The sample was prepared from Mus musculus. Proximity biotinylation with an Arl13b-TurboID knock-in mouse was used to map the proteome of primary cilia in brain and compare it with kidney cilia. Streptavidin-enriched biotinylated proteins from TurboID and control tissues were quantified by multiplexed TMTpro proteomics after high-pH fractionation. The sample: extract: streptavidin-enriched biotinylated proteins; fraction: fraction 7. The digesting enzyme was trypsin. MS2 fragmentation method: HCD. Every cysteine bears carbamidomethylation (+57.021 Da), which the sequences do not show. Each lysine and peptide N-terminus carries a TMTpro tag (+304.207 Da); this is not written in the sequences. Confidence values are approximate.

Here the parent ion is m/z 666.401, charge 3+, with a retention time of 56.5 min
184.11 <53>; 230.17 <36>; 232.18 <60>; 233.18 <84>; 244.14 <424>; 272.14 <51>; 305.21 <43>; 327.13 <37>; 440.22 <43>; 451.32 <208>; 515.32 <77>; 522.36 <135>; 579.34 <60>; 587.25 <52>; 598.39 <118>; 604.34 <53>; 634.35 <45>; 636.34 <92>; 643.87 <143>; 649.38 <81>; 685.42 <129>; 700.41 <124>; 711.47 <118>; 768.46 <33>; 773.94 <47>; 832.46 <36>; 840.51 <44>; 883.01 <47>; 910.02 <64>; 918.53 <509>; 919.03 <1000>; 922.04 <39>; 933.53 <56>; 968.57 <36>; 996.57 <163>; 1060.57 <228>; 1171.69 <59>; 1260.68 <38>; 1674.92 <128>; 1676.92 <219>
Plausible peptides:
1. KYEQELFK: 99%
Modifications: only the fixed ones; Chemical formula: C75[13C]21H152N14[15N]6O24; Calculated monoisotopic mass: 1996.1815 Da; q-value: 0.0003; Source protein: Ryanodine receptor 2 (Ryr2, E9Q401); Protein's organism: Mus musculus; Observed mass: 1996.181 Da; Residues whose order the peaks leave open: Y2-E3
Peak identities: whole tag = 305.21, y1 = 451.32, b3++ = 515.32, b4++ = 579.34, y2 = 598.39, b5++ = 643.87, b6++ = 700.41, y3 = 711.47, b7++ = 773.94, y4 = 840.51, y5 = 968.57, y7 = 1260.68